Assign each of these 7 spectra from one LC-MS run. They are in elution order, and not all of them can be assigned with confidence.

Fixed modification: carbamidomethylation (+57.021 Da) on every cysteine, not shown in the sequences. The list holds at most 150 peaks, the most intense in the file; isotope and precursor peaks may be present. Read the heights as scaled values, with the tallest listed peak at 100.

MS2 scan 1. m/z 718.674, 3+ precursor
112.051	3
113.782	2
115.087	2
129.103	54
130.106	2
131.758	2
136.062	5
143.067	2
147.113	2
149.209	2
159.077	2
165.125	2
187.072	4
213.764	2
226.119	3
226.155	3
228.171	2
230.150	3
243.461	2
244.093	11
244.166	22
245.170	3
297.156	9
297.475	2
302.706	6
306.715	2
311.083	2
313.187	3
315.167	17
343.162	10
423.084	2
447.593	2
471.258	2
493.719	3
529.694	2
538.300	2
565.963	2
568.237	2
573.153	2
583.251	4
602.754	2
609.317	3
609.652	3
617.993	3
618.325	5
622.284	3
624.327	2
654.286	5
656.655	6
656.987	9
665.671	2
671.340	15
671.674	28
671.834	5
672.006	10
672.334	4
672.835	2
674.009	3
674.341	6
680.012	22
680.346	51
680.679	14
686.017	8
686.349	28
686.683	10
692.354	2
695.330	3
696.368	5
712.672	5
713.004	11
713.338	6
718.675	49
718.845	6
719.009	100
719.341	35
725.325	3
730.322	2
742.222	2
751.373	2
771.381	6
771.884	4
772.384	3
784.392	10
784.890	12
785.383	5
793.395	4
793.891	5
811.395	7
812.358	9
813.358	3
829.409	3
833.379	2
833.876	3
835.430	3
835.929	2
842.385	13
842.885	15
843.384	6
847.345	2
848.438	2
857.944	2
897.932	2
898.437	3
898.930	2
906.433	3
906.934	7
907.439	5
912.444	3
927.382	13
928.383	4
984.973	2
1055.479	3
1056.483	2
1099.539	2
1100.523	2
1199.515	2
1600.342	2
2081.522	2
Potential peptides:
#1 ADGVKPQTNSTKN[+0.9840]SAAAT[+79.9663]SPK (0.90)
Calculated mass: 2153.0002 Da
Observed mass: 2153.000 Da
Order taken from the database: A1-D2, P6-Q7, T8-N9, S10-T11, A17-S19
What each peak is: 719.009 (parent(3+) 13C) | 129.103 (y1-H2O) | 718.675 (parent(3+)) | 719.341 (parent(3+) 13C2) | 244.166 (y2) | 315.167 (a4) | 842.885 (y16(2+) 13C) | 927.382 (y9) | 842.385 (y16(2+)) | 713.004 (parent-NH3(3+)) | 244.093 (b3) | 343.162 (b4) | 656.987 (y19(3+) 13C) | 812.358 (y8) | 686.017 (parent-H3PO4(3+)) | 906.934 (b19-H3PO4(2+)) | 656.655 (y19(3+)) | 713.338 (parent-NH3(3+) 13C) | 843.384 (y16(2+) 13C2) | 654.286 (y6) | 712.672 (parent-H2O(3+)) | 907.439 (b19-H3PO4(2+) 13C) | 793.891 (y16-H3PO4(2+) 13C) | 696.368 (b7) | 793.395 (y16-H3PO4(2+)) | 928.383 (y9 13C) | 187.072 (b2) | 583.251 (y5) | 833.876 (y16-NH3(2+)) | 622.284 (y12(2+)) | 226.155 (y2-H2O) | 1055.479 (y10) | 725.325 (y7) | 813.358 (y8 13C) | 313.187 (y3-H2O) | 245.170 (y2 13C) | 906.433 (y17(2+)) | 829.409 (y9-H3PO4) | 1099.539 (b11) | 147.113 (y1) | 833.379 (y16-H2O(2+)) | 130.106 (y1-H2O 13C) | 471.258 (b5) | 1056.483 (y10 13C) | 159.077 (a2)

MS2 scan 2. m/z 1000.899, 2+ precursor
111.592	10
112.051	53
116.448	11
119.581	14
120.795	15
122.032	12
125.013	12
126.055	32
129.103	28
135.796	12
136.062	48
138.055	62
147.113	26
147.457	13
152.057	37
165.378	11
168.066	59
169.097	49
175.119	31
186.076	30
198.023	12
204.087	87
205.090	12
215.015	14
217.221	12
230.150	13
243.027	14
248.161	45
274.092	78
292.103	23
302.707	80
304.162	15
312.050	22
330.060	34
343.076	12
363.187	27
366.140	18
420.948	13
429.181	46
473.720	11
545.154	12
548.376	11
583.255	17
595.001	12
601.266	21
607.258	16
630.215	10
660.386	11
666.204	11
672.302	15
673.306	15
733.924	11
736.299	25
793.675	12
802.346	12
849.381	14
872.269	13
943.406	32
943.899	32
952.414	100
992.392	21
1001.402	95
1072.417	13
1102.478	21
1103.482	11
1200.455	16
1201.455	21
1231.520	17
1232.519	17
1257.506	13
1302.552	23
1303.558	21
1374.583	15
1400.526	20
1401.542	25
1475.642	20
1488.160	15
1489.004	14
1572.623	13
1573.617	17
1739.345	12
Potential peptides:
#1 PAMETAAEENTEQS[+79.9663]QER (0.70)
#2 PAMETAAEENT[+79.9663]EQSQER (0.25)
Localization is not certain.
Observed mass: 1999.783 Da
What each peak is (first sequence): 169.097 (b2) | 429.181 (b4) | 175.119 (y1) | 1302.552 (y11-H3PO4) | 1102.478 (y9-H3PO4) | 601.266 (b6) | 1303.558 (y11-H3PO4 13C) | 1201.455 (y9 13C) | 992.392 (parent-NH3(2+)) | 1400.526 (y11) | 1231.520 (y10-H3PO4) | 1232.519 (y10-H3PO4 13C) | 1573.617 (y13 13C) | 583.255 (b6-H2O) | 1200.455 (y9) | 672.302 (b7) | 304.162 (y2) | 1257.506 (b12-NH3) | 1572.623 (y13) | 802.346 (y14-H3PO4(2+)) | 1103.482 (y9-H3PO4 13C)

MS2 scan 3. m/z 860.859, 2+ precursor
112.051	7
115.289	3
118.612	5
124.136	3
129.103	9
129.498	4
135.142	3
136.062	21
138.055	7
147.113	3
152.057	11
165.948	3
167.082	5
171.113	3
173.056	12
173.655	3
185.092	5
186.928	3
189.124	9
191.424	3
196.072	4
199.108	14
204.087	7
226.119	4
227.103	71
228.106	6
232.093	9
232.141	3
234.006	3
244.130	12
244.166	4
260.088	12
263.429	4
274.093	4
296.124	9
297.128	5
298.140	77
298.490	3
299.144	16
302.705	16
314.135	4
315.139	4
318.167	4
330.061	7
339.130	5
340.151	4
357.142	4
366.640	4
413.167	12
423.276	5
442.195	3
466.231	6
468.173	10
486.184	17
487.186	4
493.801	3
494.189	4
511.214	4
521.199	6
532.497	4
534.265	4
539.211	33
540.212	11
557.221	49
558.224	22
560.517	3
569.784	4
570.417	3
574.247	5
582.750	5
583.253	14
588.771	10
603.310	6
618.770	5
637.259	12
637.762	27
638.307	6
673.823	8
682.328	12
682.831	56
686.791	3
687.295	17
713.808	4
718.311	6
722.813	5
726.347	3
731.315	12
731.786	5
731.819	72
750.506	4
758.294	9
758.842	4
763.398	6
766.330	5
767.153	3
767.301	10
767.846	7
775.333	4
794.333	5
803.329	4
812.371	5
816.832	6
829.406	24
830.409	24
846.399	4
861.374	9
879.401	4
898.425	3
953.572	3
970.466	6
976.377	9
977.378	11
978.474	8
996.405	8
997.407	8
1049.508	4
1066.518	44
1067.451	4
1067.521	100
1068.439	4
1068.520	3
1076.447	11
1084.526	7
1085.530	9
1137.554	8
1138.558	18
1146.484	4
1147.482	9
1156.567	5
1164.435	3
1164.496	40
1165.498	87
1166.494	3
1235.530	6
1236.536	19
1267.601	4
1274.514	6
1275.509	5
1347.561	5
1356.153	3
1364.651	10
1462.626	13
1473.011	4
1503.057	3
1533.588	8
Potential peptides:
#1 DGSPEAPAS[+79.9663]PEREEVA (0.99)
Calculated mass: 1719.6989 Da
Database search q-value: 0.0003
Observed mass: 1719.703 Da
Termini: one end was not made by the enzyme
Order taken from the database: D1-G2, P10-E11, V15-A16
What each peak is: 298.140 (internal PEA) | 557.221 (b6) | 1066.518 (y10-H3PO4) | 1164.496 (y10) | 539.211 (b6-H2O) | 637.762 (b12(2+)) | 829.406 (y7) | 830.409 (y7 13C) | 558.224 (b6 13C) | 486.184 (b5) | 299.144 (internal PEA 13C) | 731.315 (y13(2+)) | 173.056 (b2) | 682.328 (y13-H3PO4(2+)) | 260.088 (b3) | 540.212 (b6-H2O 13C) | 588.771 (b12-H3PO4(2+)) | 468.173 (b5-H2O) | 189.124 (y2) | 758.294 (b14-NH3(2+)) | 296.124 (internal SPE-H2O) | 232.093 (a3) | 1137.554 (y11-H3PO4) | 996.405 (y8) | 997.407 (y8 13C) | 603.310 (y5) | 1235.530 (y11) | 466.231 (internal PEAPA) | 1274.514 (b12) | 794.333 (b9-H3PO4) | 339.130 (b4-H2O) | 582.750 (y10(2+)) | 1275.509 (b12 13C) | 1067.451 (y9) | 357.142 (b4) | 487.186 (b5 13C) | 1146.484 (y10-H2O) | 318.167 (y3) | 314.135 (internal SPE) | 898.425 (y8-H3PO4) | 171.113 (y2-H2O)

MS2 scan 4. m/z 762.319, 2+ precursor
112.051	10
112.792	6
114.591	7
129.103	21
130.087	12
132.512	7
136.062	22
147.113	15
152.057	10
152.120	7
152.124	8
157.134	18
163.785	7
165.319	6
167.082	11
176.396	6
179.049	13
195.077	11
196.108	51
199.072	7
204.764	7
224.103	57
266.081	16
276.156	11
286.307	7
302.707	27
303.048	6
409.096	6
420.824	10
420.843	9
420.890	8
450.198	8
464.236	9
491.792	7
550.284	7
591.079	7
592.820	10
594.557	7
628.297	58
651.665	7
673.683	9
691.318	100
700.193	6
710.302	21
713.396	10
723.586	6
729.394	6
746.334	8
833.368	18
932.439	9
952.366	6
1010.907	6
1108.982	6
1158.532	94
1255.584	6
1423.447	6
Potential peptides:
#1 TS[+79.9663]PPEVSGYSYEK (0.75)
#2 T[+79.9663]SPPEVSGYSYEK (0.20)
Localization is not certain.
Observed mass: 1522.623 Da
What each peak is (first sequence): 1158.532 (y10) | 628.297 (y11(2+)) | 129.103 (y1-H2O) | 833.368 (y7) | 147.113 (y1) | 130.087 (y1-NH3) | 276.156 (y2) | 932.439 (y8) | 746.334 (y6) | 1255.584 (y11)

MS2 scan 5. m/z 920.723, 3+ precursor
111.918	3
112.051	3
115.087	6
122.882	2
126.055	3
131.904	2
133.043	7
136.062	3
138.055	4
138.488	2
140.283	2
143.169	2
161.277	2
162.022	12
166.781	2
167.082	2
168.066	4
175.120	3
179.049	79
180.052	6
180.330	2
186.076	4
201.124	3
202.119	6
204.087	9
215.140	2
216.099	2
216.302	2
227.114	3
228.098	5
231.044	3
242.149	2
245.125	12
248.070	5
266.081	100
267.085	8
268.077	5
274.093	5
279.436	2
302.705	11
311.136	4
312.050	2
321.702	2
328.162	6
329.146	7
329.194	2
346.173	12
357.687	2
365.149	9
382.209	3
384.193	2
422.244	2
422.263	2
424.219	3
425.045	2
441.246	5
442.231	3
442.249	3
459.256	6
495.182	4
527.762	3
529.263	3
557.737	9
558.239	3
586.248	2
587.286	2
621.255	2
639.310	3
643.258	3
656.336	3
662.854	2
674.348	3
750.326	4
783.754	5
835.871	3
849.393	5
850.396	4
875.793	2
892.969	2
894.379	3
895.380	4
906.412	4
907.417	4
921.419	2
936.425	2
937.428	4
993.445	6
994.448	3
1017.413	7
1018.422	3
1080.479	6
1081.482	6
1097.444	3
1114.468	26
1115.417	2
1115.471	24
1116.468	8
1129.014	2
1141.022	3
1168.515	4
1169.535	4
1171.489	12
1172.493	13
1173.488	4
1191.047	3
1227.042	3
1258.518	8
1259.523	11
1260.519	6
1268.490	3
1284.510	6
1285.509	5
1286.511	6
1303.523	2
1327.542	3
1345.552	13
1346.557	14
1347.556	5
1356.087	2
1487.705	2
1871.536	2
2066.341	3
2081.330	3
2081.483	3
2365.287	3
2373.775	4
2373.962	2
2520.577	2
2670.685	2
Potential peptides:
#1 SRTLSQ[+0.9840]SSES[+79.9663]GTLSSGPPGHTMEVSC (0.90)
Calculated mass: 2759.1416 Da
Observed mass: 2759.147 Da
Order taken from the database: S1-Q6, S7-L13, P18-E23
What each peak is: 266.081 (y2) | 179.049 (y1) | 1114.468 (y10) | 1115.471 (y10 13C) | 1346.557 (y13 13C) | 1172.493 (y11 13C) | 1345.552 (y13) | 1171.489 (y11) | 1259.523 (y12 13C) | 557.737 (y10(2+)) | 365.149 (y3) | 267.085 (y2 13C) | 1258.518 (y12) | 1116.468 (y10 13C2) | 133.043 (immonium C(cam)) | 1017.413 (y9) | 329.146 (internal SSGP) | 180.052 (y1 13C) | 1284.510 (b12-H2O) | 1286.511 (b12-H2O 13C2) | 1260.519 (y12 13C2) | 328.162 (b3-NH3) | 441.246 (b4-NH3) | 248.070 (y2-H2O) | 1285.509 (b12-H2O 13C) | 1347.556 (y13 13C2) | 1173.488 (y11 13C2) | 1018.422 (y9 13C) | 558.239 (y10(2+) 13C) | 643.258 (b12-NH3(2+)) | 674.348 (b6) | 201.124 (internal LS) | 1327.542 (y13-H2O) | 656.336 (b6-H2O) | 227.114 (b2-NH3) | 442.249 (b4-NH3 13C) | 215.140 (internal TL) | 586.248 (y11(2+))

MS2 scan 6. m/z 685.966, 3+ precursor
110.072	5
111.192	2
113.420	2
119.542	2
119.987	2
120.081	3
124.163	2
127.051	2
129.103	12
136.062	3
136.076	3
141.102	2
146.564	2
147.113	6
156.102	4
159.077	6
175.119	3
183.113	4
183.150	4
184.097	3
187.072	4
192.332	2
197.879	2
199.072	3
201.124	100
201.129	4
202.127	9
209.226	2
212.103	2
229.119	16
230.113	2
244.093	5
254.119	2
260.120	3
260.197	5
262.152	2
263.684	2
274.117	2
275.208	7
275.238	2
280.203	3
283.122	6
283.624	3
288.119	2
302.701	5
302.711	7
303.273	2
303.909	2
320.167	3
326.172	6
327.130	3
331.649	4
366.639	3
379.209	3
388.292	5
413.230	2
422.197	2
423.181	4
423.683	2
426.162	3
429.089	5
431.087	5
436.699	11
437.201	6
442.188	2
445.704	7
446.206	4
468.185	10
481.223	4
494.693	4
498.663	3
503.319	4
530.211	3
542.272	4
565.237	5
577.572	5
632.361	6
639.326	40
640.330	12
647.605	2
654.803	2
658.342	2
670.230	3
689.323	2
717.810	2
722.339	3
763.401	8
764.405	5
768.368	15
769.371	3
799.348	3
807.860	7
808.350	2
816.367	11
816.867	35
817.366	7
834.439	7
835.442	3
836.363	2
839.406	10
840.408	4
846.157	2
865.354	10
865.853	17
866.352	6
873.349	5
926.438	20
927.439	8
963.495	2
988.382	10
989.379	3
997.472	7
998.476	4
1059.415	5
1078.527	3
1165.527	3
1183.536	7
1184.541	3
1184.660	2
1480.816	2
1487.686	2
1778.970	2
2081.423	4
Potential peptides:
#1 HSSSS[+79.9663]PPIDAASAEPYGFR (0.70)
#2 HSSS[+79.9663]SPPIDAASAEPYGFR (0.15)
#3 HS[+79.9663]SSSPPIDAASAEPYGFR (0.05)
#4 HSS[+79.9663]SSPPIDAASAEPYGFR (0.05)
Localization is not certain.
Observed mass: 2054.876 Da
What each peak is (first sequence): 639.326 (y5) | 926.438 (y8) | 768.368 (y6) | 640.330 (y5 13C) | 988.382 (b9) | 839.406 (y7) | 468.185 (b5-H3PO4) | 927.439 (y8 13C) | 445.704 (b9-H3PO4(2+)) | 1183.536 (y11) | 997.472 (y9) | 283.122 (b6-H3PO4(2+)) | 326.172 (internal PID) | 110.072 (immonium H) | 565.237 (b6-H3PO4) | 1059.415 (b10) | 873.349 (b8) | 542.272 (y4) | 494.693 (b9(2+)) | 998.476 (y9 13C) | 840.408 (y7 13C) | 331.649 (b7-H3PO4(2+)) | 446.206 (b9-H3PO4(2+) 13C) | 481.223 (b10-H3PO4(2+)) | 320.167 (y5(2+)) | 136.076 (immonium Y) | 530.211 (b10(2+)) | 1184.541 (y11 13C) | 175.119 (y1) | 769.371 (y6 13C) | 989.379 (b9 13C) | 379.209 (y3) | 283.624 (b6-H3PO4(2+) 13C) | 1165.527 (y11-H2O) | 120.081 (immonium F) | 288.119 (internal SAE) | 212.103 (internal AAS-H2O) | 230.113 (internal AAS)

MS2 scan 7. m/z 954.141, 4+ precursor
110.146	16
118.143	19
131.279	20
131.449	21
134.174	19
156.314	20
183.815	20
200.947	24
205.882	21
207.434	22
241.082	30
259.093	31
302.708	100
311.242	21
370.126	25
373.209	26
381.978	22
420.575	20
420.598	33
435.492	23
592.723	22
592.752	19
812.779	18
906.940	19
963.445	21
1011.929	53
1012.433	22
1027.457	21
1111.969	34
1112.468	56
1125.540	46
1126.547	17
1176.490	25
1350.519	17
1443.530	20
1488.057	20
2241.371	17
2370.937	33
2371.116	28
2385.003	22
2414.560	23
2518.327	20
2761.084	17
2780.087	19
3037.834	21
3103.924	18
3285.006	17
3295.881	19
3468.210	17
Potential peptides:
#1 EEEGKEEEGGEEEEAEGGEEETKS[+79.9663]PPAEEAASPEK with an M+1 precursor (0.50)
#2 EEEGKEEEGGEEEEAEGGEEET[+79.9663]KSPPAEEAASPEK with an M+1 precursor (0.05)
Localization is not certain.
Observed mass: 3812.535 Da (M+1 peak)
What each peak is (first sequence): 1112.468 (y21(2+) 13C) | 1011.929 (y19(2+)) | 1125.540 (y11) | 1111.969 (y21(2+)) | 259.093 (b2) | 241.082 (b2-H2O) | 373.209 (y3) | 370.126 (b3-H2O) | 1176.490 (y22(2+)) | 1012.433 (y19(2+) 13C) | 1027.457 (y20-H3PO4(2+)) | 1443.530 (b13-H2O) | 1126.547 (y11 13C)

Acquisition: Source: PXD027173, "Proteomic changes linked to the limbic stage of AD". Sample species: Homo sapiens. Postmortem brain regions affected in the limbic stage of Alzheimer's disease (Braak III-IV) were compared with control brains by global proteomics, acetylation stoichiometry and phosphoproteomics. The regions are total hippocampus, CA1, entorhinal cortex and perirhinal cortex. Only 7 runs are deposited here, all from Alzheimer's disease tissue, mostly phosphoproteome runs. Experimental condition: material: brain tissue, hippocampal formation; clinical group: Alzheimer's disease (Braak stage III-IV); extract: Fe(III)-IMAC phosphopeptide enrichment. Protease: trypsin. Acquisition: HCD on Q Exactive HF.